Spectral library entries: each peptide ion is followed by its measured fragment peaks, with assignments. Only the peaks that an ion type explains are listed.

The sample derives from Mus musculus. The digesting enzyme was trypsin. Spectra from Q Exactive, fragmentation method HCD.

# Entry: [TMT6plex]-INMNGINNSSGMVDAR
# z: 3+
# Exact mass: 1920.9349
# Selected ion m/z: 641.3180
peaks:
* 246.156   100 = y2
* 759.401   61 = b5
* 230.170   49 = whole tag
* 457.296   37 = b2
* 175.119   29 = y1
* 588.336   22 = b3
* 702.379   22 = b4
* 104.053   19 = immonium M
* 735.344   19 = y7
* 343.254   17 = b1
* 648.312   15 = y6
* 822.375   11 = y8
* 560.343   10 = a3
* 315.259   10 = a1
* 158.092   10 = y1-NH3
* 1050.462   9 = y10
* 844.489   9 = a6
* 229.093   9 = internal NN
* 872.484   8 = b6
* 361.182   8 = y3
* 460.251   8 = y4
* 184.071   7 = internal NS-H2O
* 731.405   7 = a5
* 172.071   7 = internal NG
* 229.129   7 = y2-NH3
* 1033.438   6 = y10-NH3
* 936.419   5 = y9
* 344.156   5 = y3-NH3
* 674.383   5 = a4
* 591.292   4 = y5
* 202.082   4 = internal NS
* 742.378   4 = b5-NH3
* 741.390   4 = b5-H2O
* 112.087   4 = immonium R-NH3
* 986.529   3 = b7
* 429.302   3 = a2
* 276.101   3 = internal SGM
* 919.392   3 = y9-NH3
* 246.091   2 = internal NM
How sure: 99%

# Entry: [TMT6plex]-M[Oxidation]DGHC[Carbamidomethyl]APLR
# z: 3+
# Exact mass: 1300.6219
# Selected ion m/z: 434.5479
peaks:
* 110.072   100 = immonium H
* 616.323   49 = y5
* 485.256   42 = b3-CH4SO
* 175.119   40 = y1
* 456.293   32 = y4
* 428.234   31 = b2-CH4SO
* 385.256   26 = y3
* 133.043   21 = immonium C(cam)
* 368.229   19 = y3-NH3
* 230.171   11 = whole tag
* 549.254   10 = b3
* 622.314   8 = b4-CH4SO
* 158.093   7 = y1-NH3
* 492.233   7 = b2
* 599.299   6 = y5-NH3
* 439.267   5 = y4-NH3
* 377.195   4 = y6^2
How sure: 99%

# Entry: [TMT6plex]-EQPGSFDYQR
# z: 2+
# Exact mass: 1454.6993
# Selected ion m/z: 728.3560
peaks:
* 175.119   100 = y1
* 466.240   84 = y3
* 487.271   81 = b2
* 359.212   78 = b1
* 230.170   69 = whole tag
* 990.472   51 = b7
* 969.441   48 = y8
* 331.217   44 = a1
* 136.075   43 = immonium Y
* 120.081   27 = immonium F
* 459.272   25 = a2
* 158.092   21 = y1-NH3
* 112.087   17 = immonium R-NH3
* 1080.469   15 = y9-NH3
* 286.150   14 = y2-NH3
* 1097.494   12 = y9
* 101.071   12 = immonium Q
* 504.208   11 = internal PGSFD
* 303.177   11 = y2
* 710.368   10 = b5-H2O
How sure: 98%

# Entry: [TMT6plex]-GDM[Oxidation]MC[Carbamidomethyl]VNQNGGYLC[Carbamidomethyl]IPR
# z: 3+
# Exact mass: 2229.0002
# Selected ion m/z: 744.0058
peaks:
* 230.170   100 = whole tag
* 272.171   85 = y2
* 133.043   81 = immonium C(cam)
* 549.253   69 = b3
* 680.293   65 = b4
* 935.474   59 = y8
* 136.075   55 = immonium Y
* 840.324   51 = b5
* 175.119   45 = y1
* 402.218   43 = b2
* 545.284   42 = y4
* 255.145   41 = y2-NH3
* 1049.518   39 = y9
* 658.367   37 = y5
* 104.053   35 = immonium M
* 776.320   28 = b5-CH4SO
* 878.454   22 = y7
* 385.254   21 = y3
* 616.295   20 = b4-CH4SO
* 821.433   19 = y6
* 652.299   19 = a4
* 812.329   19 = a5
* 101.071   18 = immonium Q
* 939.393   16 = b6
* 1160.549   15 = y10-NH3
* 1291.623   12 = y11
* 911.396   12 = a6
* 989.433   12 = b7-CH4SO
* 1032.492   12 = y9-NH3
* 1177.579   12 = y10
How sure: 95%
Could also be: [TMT6plex]-GDMM[Oxidation]C[Carbamidomethyl]VNQNGGYLC[Carbamidomethyl]IPR (5%)